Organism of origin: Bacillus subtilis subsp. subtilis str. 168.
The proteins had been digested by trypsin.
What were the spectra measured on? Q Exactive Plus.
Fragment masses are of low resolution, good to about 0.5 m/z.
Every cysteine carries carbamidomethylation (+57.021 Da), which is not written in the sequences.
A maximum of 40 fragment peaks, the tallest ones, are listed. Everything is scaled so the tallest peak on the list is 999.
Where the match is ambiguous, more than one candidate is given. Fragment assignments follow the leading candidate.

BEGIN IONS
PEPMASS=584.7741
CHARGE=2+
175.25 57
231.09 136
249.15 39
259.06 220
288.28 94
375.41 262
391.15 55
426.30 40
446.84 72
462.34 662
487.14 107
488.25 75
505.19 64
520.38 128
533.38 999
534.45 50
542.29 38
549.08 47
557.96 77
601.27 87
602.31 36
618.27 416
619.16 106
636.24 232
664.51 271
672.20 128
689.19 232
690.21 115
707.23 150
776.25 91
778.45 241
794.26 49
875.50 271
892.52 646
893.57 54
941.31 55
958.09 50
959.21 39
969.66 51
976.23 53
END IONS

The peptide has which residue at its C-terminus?
R = arginine.

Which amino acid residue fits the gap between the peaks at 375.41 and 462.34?
A residue mass of 87.03, that of serine (S), matches the observed gap of 86.93.

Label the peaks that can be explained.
{"175.25": "y1", "288.28": "y2", "375.41": "y3", "462.34": "y4", "533.38": "y5", "664.51": "y6", "778.45": "y7", "892.52": "y8", "446.84": "y8(2+)", "520.38": "y9(2+)", "391.15": "b3", "505.19": "b4", "636.24": "b5", "707.23": "b6", "794.26": "b7", "875.50": "y8-NH3", "259.06": "b2-H2O", "487.14": "b4-H2O", "618.27": "b5-H2O", "689.19": "b6-H2O", "776.25": "b7-H2O", "249.15": "a2", "534.45": "y5 13C", "619.16": "b5-H2O 13C", "690.21": "b6-H2O 13C", "893.57": "y8 13C"}

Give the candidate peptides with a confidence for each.
[Acetyl]-SFNNMASSLR
Confidence: 0.85

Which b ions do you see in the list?
b3, b4, b5, b6 and b7.

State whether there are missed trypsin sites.
There are none.